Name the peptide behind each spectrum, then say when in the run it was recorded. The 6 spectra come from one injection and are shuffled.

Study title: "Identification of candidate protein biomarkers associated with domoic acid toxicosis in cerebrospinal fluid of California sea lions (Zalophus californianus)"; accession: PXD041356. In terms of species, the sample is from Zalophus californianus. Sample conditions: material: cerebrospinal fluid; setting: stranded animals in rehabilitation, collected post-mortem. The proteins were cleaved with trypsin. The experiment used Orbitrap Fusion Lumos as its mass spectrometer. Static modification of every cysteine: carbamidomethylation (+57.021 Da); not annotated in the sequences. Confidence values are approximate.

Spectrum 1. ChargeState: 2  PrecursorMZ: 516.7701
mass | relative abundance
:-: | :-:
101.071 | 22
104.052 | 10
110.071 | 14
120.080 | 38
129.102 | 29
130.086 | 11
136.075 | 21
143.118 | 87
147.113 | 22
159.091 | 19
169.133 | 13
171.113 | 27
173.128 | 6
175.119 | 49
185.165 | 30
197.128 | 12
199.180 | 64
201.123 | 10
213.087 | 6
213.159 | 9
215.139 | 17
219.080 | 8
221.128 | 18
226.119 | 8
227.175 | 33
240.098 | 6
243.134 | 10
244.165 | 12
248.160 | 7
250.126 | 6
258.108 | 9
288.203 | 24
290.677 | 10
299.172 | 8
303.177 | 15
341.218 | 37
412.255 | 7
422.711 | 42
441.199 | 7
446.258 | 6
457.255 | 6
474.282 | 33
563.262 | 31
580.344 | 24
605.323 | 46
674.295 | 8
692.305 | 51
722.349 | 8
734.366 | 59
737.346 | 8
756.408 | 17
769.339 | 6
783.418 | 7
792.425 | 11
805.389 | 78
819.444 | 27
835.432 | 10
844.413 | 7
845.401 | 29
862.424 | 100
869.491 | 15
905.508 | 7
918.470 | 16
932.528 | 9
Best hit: AVQEMWLR
Est. probability: 99%
Annotation: y1+ at 175.12, y2+ at 288.20, y3+ at 474.28, y4+ at 605.32, y5+ at 734.37, y6+ at 862.42, b2+ at 171.11, b3+ at 299.17, y3-NH3+ at 457.26, y6-H2O+ at 844.41, y6-NH3+ at 845.40, y6-H2O++ at 422.71, a2+ at 143.12, Q immonium at 101.07, M immonium at 104.05, W immonium at 159.09
Eluted at 50.5 min

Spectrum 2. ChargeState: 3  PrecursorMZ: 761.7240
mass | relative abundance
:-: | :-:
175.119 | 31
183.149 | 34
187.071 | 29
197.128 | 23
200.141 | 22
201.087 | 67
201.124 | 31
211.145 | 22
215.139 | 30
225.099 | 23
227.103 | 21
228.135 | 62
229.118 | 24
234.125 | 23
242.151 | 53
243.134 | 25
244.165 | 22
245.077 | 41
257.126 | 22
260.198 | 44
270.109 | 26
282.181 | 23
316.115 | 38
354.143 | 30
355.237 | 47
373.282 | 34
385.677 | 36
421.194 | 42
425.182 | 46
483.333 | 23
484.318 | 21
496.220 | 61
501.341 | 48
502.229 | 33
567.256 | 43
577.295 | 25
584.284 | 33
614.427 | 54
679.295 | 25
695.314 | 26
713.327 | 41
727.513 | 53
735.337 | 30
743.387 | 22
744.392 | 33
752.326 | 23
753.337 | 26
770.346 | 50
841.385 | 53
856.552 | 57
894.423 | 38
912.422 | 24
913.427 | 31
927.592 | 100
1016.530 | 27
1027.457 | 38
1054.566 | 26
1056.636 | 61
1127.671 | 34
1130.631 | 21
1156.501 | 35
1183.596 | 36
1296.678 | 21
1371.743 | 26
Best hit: QGAGGAAAEGAADEAEAEIIQLLK
Est. probability: 99%
Annotation: y2+ at 260.20, y3+ at 373.28, y4+ at 501.34, y5+ at 614.43, y6+ at 727.51, y7+ at 856.55, y8+ at 927.59, y9+ at 1056.64, y10+ at 1127.67, y12+ at 1371.74, b3+ at 257.13, b8+ at 584.28, b9+ at 713.33, b10+ at 770.35, b11+ at 841.39, b12+ at 912.42, b13+ at 1027.46, b14+ at 1156.50, y4-H2O+ at 483.33, y4-NH3+ at 484.32, b5-NH3+ at 354.14, b6-NH3+ at 425.18, b7-NH3+ at 496.22, b8-NH3+ at 567.26, b9-H2O+ at 695.31, internal EG at 187.07, internal AE at 201.09, internal EI-CO at 215.14, internal IQ at 242.15, internal EI at 243.13, internal DE at 245.08, internal ADE at 316.12, internal IIQ at 355.24
Eluted at 75.9 min

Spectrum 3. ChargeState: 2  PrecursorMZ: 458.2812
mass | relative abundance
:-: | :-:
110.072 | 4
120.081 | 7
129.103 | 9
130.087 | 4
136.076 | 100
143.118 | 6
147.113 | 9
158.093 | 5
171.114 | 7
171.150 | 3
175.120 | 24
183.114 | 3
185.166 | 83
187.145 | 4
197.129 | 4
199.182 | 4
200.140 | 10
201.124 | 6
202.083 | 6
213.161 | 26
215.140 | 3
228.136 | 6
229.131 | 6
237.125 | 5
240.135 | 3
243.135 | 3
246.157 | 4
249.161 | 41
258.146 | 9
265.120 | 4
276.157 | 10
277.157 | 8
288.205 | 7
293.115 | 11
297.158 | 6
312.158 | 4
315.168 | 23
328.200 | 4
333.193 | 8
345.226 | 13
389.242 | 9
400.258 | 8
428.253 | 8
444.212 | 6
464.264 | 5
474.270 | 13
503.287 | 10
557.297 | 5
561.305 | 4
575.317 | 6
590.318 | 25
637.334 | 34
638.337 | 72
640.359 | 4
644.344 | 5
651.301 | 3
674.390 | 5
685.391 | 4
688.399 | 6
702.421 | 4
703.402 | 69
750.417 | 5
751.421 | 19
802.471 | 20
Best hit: IVLSNLEK
Est. probability: 99%
Annotation: y1+ at 147.11, y2+ at 276.16, y3+ at 389.24, y4+ at 503.29, y5+ at 590.32, y6+ at 703.40, y7+ at 802.47, b2+ at 213.16, y1-H2O+ at 129.10, y1-NH3+ at 130.09, y2-H2O+ at 258.15, y6-H2O+ at 685.39, a2+ at 185.17, internal LSN-H2O at 297.16, internal LSN at 315.17, internal LSNL at 428.25, internal SNLE at 444.21
Probably mixed in: YLYEVAR, charge 2, m/z 457.24; its peaks: y1+ at 175.12, y2+ at 246.16, b2+ at 277.16, y3+ at 345.23, y4+ at 474.27, y5+ at 637.33, y6+ at 750.42
Eluted at 41.9 min

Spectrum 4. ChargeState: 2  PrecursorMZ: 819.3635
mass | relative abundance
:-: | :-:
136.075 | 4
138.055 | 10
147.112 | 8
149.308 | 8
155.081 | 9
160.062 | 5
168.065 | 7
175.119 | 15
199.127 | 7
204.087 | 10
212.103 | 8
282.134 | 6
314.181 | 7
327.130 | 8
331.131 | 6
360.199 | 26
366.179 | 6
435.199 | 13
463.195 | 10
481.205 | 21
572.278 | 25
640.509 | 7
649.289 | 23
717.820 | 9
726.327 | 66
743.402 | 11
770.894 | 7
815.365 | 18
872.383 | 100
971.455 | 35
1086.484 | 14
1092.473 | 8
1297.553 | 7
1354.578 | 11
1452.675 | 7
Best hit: GEPGPNDVGGGEPDGGAR
Est. probability: 99%
Annotation: y1+ at 175.12, y4+ at 360.20, y6+ at 572.28, y9+ at 815.37, y10+ at 872.38, y11+ at 971.46, y12+ at 1086.48, y14+ at 1297.55, y14++ at 649.29, y15+ at 1354.58, y16++ at 726.33, y16-NH3++ at 717.82, internal PG at 155.08, internal PN at 212.10, internal PND at 327.13, internal PGPN at 366.18, internal PGPND at 481.21
Eluted at 31.5 min

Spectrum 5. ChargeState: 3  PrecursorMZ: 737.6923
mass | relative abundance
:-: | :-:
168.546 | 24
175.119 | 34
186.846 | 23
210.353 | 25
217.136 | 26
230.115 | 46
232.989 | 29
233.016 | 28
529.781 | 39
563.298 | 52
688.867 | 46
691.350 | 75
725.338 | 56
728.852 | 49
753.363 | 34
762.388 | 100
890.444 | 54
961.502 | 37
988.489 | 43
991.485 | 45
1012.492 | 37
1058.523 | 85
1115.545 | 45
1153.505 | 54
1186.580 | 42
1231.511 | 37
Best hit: TQKEEHGSQAGPAQAQGSPFR
Est. probability: 99%
Annotation: y1+ at 175.12, y5+ at 563.30, y6+ at 691.35, y7+ at 762.39, y8+ at 890.44, y9+ at 961.50, y10+ at 1058.52, y10++ at 529.78, y11+ at 1115.55, y12+ at 1186.58, y19++ at 991.49, b2+ at 230.12, b6+ at 753.36, b11+ at 1153.51, b14++ at 725.34
Eluted at 27.4 min

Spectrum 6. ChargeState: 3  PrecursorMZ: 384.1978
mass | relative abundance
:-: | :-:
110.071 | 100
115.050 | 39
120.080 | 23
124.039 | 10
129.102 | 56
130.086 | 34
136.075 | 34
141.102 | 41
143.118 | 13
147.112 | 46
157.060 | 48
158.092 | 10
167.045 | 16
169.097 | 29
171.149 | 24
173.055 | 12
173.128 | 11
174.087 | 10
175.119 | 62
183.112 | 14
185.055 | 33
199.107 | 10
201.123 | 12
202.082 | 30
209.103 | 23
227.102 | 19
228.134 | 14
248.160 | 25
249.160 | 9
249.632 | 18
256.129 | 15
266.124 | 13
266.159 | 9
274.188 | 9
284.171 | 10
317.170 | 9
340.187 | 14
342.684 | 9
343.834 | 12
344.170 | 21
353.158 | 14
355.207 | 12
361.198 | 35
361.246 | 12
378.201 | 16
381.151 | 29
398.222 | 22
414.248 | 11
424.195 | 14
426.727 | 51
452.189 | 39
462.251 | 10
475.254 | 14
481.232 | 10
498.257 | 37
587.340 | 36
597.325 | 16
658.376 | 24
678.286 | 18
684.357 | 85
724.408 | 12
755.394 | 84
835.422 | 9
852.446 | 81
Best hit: SNPPASVHWR
Est. probability: 99%
Annotation: y1+ at 175.12, y2+ at 361.20, y3+ at 498.26, y3++ at 249.63, y4+ at 597.33, y5+ at 684.36, y5++ at 342.68, y6+ at 755.39, y6++ at 378.20, y7+ at 852.45, y7++ at 426.73, y8++ at 475.25, y8+++ at 317.17, b2+ at 202.08, y1-NH3+ at 158.09, y2-NH3+ at 344.17, y3-NH3+ at 481.23, y7-NH3+ at 835.42, b2-NH3+ at 185.06, a2+ at 174.09, internal PA-CO at 141.10, internal PA at 169.10, internal PAS at 256.13, H immonium at 110.07
Eluted at 31.3 min